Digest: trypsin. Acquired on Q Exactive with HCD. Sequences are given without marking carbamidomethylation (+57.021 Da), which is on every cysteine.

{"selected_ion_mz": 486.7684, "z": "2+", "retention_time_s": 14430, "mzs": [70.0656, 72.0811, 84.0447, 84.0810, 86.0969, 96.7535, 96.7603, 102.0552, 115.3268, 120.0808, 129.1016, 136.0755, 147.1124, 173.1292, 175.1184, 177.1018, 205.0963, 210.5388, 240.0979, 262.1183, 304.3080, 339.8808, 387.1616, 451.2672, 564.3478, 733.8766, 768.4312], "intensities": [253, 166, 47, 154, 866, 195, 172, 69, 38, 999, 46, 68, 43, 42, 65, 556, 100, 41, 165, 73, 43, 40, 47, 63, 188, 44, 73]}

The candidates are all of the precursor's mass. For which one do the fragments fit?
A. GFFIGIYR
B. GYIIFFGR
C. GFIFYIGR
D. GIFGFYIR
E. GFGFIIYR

E
Number of matched b and y ions: 4 for A, 1 for B, 3 for C, 2 for D and 6 for E.

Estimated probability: 0.99
Marked peaks:
mz,ion
175.12,y1
451.27,y3
564.35,y4
768.43,y6
205.10,b2
262.12,b3
177.10,a2
86.10,imm(L/I)
120.08,imm(F)
136.08,imm(Y)